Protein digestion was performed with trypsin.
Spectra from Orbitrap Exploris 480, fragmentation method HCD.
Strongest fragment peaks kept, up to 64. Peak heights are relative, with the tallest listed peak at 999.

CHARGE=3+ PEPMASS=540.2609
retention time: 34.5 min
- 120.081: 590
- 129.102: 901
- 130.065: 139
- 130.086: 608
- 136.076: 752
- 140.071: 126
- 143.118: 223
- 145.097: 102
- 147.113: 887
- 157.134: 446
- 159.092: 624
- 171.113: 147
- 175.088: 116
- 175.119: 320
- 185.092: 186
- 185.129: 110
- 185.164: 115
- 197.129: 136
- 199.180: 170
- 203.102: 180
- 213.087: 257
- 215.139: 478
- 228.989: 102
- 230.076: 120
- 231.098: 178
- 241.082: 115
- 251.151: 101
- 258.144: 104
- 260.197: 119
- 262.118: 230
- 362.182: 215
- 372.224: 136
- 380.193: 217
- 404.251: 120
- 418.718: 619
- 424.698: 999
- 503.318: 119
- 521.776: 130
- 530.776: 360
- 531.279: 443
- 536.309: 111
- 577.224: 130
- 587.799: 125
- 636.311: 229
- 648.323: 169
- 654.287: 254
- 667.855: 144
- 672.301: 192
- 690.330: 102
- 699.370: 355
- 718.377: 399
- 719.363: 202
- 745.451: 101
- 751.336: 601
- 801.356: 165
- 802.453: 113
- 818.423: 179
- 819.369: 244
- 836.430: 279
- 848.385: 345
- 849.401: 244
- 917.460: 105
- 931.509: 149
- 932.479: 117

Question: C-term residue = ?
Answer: K (lysine).

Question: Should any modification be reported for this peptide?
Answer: None to report.

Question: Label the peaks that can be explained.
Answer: y1 at 147.11, y3 at 404.25, y4 at 503.32, y6 at 745.45, y8 at 931.51, y10^2 at 587.80, b11^2 at 672.30, y1-H2O at 129.10, y1-NH3 at 130.09, y2-H2O at 258.14, y9-NH3^2 at 521.78, b2-H2O at 241.08, a2 at 231.10, immonium W at 159.09

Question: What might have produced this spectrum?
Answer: EEWDQGEEIVKEK 0.90

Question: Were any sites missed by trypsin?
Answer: Number missed: 1, directly after K11.